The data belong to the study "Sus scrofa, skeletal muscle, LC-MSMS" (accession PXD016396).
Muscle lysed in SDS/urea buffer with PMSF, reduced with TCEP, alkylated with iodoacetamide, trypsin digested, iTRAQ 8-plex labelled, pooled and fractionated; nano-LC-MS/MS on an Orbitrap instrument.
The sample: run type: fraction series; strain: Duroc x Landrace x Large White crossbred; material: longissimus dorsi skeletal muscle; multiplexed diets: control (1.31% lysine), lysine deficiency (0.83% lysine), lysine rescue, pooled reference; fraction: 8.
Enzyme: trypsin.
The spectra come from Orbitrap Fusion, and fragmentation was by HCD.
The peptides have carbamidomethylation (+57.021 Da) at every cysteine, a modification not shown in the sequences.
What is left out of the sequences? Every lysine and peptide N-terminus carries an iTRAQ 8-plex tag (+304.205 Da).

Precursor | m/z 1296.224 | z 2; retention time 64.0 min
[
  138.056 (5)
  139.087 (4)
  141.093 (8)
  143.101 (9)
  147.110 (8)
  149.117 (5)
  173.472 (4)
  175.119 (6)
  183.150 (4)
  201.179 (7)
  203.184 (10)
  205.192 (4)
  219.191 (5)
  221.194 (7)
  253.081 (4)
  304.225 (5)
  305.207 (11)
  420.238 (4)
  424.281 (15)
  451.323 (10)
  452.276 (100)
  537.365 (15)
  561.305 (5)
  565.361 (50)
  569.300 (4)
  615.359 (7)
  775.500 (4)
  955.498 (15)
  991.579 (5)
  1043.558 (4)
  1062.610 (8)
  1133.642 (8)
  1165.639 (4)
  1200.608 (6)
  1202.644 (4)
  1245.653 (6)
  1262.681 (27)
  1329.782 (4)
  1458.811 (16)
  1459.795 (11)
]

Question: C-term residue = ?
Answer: R, arginine.

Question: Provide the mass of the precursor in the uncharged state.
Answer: 2590.433 Da, obtained as 2 × (m/z − 1.00728).

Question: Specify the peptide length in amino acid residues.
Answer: It has 21 residues.

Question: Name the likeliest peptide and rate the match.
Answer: FIPLSEAAPVPPIPNEQQLAR
Confidence: 0.99

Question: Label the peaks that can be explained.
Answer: 175.119 y1, 424.281 a1, 452.276 b1, 537.365 a2, 565.361 b2, 615.359 y5, 775.500 b4, 955.498 y8, 991.579 b6, 1062.610 b7, 1133.642 b8, 1165.639 y10, 1245.653 y11-NH3, 1262.681 y11, 1329.782 b10, 1458.811 y13

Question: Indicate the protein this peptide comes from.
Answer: COP9 signalosome complex subunit 8 (A0A8D1RF58), residues 190 to 210 (shared; other genes: 3).

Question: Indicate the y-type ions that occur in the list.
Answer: y1, y5, y8, y10, y11 and y13.